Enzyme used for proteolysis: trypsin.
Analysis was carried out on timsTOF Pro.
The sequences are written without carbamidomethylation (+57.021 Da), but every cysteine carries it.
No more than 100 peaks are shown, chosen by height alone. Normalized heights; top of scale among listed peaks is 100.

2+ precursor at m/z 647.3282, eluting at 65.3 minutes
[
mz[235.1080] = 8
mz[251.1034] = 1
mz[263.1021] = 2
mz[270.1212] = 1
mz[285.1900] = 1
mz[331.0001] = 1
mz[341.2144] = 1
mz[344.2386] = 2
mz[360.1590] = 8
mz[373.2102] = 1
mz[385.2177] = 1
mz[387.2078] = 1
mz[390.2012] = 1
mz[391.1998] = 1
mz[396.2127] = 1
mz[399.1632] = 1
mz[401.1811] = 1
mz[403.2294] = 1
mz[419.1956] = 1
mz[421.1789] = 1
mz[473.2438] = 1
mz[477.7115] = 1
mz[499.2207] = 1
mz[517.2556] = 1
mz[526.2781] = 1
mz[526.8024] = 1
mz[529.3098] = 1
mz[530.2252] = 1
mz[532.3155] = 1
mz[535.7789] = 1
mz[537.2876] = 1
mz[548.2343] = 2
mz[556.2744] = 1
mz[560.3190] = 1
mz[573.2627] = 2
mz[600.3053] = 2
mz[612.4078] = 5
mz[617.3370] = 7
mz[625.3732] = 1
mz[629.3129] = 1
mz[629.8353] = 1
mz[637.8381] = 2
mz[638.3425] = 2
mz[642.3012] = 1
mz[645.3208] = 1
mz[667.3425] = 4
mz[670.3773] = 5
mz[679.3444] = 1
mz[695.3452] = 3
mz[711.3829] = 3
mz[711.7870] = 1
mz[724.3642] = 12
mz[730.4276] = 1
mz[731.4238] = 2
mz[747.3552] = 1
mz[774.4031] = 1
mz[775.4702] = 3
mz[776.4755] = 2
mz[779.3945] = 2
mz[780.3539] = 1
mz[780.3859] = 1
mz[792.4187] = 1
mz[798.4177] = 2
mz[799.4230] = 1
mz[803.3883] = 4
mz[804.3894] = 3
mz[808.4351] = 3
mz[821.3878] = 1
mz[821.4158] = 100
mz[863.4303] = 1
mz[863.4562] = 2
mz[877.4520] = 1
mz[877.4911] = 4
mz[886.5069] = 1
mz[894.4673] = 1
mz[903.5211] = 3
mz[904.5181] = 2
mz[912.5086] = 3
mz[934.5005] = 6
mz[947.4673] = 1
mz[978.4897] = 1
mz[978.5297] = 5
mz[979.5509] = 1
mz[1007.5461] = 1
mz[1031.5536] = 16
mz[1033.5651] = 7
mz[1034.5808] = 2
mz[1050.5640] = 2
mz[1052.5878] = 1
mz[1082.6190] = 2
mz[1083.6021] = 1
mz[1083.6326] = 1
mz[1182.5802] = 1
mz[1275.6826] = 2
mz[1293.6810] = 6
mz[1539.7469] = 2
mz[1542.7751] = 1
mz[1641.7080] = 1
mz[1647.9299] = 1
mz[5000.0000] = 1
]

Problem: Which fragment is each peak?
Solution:
mz,ion
403.2294,y3 +EVR
667.3425,y5 +YT
724.3642,y6 +G
821.4158,y7 +P
934.5005,y8 +L
1031.5536,y9 +P
263.1021,b2 +DF
360.1590,b3 +P
473.2438,b4 +L
385.2177,y3-H2O
235.1080,a2
419.1956,PGYT internal
548.2343,PGYTE internal

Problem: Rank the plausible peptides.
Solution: DFPLPGYTEVR
Chance of being right: 99%

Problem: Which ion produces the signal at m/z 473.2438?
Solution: It is b4 at m/z 473.2438: the first 4 residues (DFPL), charge 1+.

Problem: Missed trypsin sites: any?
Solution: The peptide contains none.

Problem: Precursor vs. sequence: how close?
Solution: A theoretical m/z of 647.3273 puts the error at +1.3 ppm.